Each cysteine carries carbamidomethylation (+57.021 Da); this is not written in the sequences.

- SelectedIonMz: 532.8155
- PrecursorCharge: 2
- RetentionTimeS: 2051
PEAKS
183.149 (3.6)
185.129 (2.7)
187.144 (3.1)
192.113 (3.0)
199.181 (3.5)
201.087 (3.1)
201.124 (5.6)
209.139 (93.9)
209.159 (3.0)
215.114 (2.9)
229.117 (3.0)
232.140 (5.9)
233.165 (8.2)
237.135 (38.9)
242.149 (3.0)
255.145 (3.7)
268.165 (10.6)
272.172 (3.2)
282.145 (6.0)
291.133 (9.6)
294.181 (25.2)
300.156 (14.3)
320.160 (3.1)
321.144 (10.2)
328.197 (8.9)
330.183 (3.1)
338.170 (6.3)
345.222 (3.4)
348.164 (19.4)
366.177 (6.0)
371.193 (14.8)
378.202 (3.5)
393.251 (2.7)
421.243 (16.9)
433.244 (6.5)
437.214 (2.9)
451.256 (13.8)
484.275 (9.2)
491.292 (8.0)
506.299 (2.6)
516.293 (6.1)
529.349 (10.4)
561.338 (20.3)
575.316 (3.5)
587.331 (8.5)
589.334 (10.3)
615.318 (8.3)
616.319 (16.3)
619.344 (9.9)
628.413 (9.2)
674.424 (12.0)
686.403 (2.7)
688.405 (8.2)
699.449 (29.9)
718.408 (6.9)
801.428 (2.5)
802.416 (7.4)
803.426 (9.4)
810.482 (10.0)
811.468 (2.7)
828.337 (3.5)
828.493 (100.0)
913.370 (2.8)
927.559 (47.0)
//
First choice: HVEAVAIIGR [secure]
Calculated mass: 1063.6138 Da | Error: +2.5 ppm | Bond coverage: 7 of 9 | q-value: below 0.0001 | Source protein: Uncharacterized protein (LMXM_22_0300, E9AVL4)
Explained peaks: 185.129: internal AI; 201.087: internal EA; 201.124: internal VE-CO; 209.139: a2; 215.114: y2-NH3; 229.117: internal VE; 232.140: y2; 237.135: b2; 242.149: internal AVA; 282.145: internal VEA-H2O; 300.156: internal VEA; 328.197: y3-NH3; 345.222: y3; 348.164: b3-H2O; 366.177: b3; 371.193: internal EAVA; 437.214: b4; 529.349: y5; 628.413: y6; 699.449: y7; 810.482: y8-H2O; 811.468: y8-NH3; 828.493: y8; 927.559: y9

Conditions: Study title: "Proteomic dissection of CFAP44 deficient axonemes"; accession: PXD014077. Sample organism: Leishmania mexicana MHOM/GT/2001/U1103. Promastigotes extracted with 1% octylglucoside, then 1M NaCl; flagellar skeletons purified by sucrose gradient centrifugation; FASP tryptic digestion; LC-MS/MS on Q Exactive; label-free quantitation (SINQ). Conditions of this sample: strain: MHOM/GT/2001/U1103 Cas9 T7; material: flagellar skeletons (axonemes) of promastigotes; genotype: parental (Cas9 T7); extract: detergent- and salt-insoluble flagellar skeleton fraction. The proteins were cleaved with trypsin. The mass spectrometer used was Q Exactive, with HCD as the fragmentation method.